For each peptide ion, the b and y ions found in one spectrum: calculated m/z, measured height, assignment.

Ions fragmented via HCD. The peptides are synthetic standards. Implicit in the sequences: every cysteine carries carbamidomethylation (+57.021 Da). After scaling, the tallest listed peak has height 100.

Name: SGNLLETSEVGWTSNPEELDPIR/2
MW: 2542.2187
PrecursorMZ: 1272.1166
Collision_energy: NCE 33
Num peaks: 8
175.119 30 y1
259.104 37 b3
372.188 13 b4
385.256 100 y3
968.505 20 y8
1169.580 12 y10
1270.627 17 y11
1513.728 12 y13

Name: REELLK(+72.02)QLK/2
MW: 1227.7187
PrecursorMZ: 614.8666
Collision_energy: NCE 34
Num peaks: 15
147.113 52 y1
260.197 32 y2
388.255 10 y3
415.194 11 b3
421.243 26 b6++
485.272 7 b7++
528.278 14 b4
541.814 5 b8++
588.372 14 y4
641.362 71 b5
701.456 4 y5
841.478 80 b6
969.536 100 b7
1072.625 4 y8
1082.620 32 b8

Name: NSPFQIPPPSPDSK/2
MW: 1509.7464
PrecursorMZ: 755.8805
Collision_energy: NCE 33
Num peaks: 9
147.113 22 y1
202.082 6 b2
234.145 7 y2
446.225 7 y4
630.309 6 y6
727.362 29 y7
824.415 100 y8
937.499 15 y9
1309.679 6 y12

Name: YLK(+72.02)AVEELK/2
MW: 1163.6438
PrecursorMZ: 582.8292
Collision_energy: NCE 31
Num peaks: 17
147.113 43 y1
260.197 36 y2
277.155 26 b2
324.192 1 b5++
389.239 12 y3
444.755 6 y7++
477.271 19 b3
501.298 19 y8++
518.282 11 y4
548.308 6 b4
617.350 24 y5
647.376 1 b5
688.388 60 y6
776.419 1 b6
888.504 100 y7
905.461 20 b7
1001.588 13 y8

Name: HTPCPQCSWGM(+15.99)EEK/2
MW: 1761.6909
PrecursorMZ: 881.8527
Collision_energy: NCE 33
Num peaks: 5
147.113 21 y1
239.114 2 b2
882.366 100 y7
1487.550 4 b12
1616.593 12 b13

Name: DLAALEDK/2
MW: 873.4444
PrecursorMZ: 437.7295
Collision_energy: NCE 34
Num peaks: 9
147.113 60 y1
229.118 65 b2
262.140 79 y2
300.155 14 b3
371.193 4 b4
391.182 41 y3
504.266 42 y4
575.304 45 y5
646.341 100 y6

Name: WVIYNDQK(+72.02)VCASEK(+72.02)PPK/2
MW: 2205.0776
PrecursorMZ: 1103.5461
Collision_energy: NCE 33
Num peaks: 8
147.113 6 y1
244.166 24 y2
286.155 56 b2
341.218 100 y3
399.239 11 b3
541.334 12 y4
757.409 8 y6
828.446 7 y7

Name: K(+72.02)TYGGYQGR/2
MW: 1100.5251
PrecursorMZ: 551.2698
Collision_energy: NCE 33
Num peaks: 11
175.119 100 y1
232.140 76 y2
371.674 7 b6++
451.212 60 y8++
464.214 6 b8++
522.256 26 b4
523.262 8 y4
579.277 92 b5
580.284 23 y5
742.341 24 b6
870.399 15 b7

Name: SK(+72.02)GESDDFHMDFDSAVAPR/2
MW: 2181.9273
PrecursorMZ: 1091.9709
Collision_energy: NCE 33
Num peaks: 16
175.119 52 y1
272.172 39 y2
288.155 37 b2
343.209 45 y3
345.177 37 b3
442.277 11 y4
474.219 14 b4
513.314 17 y5
600.346 100 y6
715.373 16 y7
862.442 63 y8
977.469 72 y9
1108.509 97 y10
1245.568 64 y11
1392.636 26 y12
1709.722 16 y15

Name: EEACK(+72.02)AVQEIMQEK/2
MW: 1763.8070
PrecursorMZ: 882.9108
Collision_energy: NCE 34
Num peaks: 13
147.113 53 y1
259.092 33 b2
276.155 63 y2
330.130 23 b3
404.214 27 y3
535.254 83 y4
648.339 42 y5
777.381 30 y6
905.440 60 y7
1004.508 73 y8
1075.545 100 y9
1275.661 42 y10
1506.729 11 y12

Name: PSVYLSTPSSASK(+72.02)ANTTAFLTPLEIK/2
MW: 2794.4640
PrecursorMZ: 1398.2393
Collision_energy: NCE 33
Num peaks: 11
147.113 10 y1
185.092 47 b2
284.160 93 b3
447.224 70 b4
560.308 27 b5
599.376 100 y5
700.424 31 y6
813.508 20 y7
1031.614 17 y9
1347.752 15 y12
1377.690 36 b13

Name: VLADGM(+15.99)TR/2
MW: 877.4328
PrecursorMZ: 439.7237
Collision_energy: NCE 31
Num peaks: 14
175.119 13 y1
213.160 48 b2
276.167 5 y2
284.197 3 b3
333.647 1 y6++
390.189 4 y7++
423.202 8 y3
456.245 3 b5
480.223 15 y4
595.250 28 y5
603.281 14 b6
666.288 100 y6
704.328 1 b7
779.372 17 y7

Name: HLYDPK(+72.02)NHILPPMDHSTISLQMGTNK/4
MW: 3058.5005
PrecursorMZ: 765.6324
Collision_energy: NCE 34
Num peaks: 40
147.113 22 y1
181.605 4 y3++
251.150 100 b2
261.156 22 y2
362.203 8 y3
396.208 11 y7++
414.214 8 b3
419.225 22 y4
529.241 52 b4
539.259 51 b8++
550.265 25 y5
595.801 27 b9++
627.642 6 b15+++
652.343 33 b10++
656.653 5 b16+++
658.835 10 y12++
678.324 19 y6
791.408 13 y7
826.409 12 b6
830.395 9 y15++
844.430 12 y22+++
872.430 18 b14++
878.440 40 y8
878.921 57 y16++
935.464 15 y17++
937.126 3 y24+++
940.452 34 b7
991.524 23 y9
992.006 5 y18++
1060.535 8 y19++
1077.511 11 b8
1092.572 28 y10
1179.604 35 y11
1190.595 8 b9
1191.599 5 b20++
1255.628 12 b21++
1303.679 25 b10
1316.663 6 y12
1659.783 7 y15
1756.836 5 y16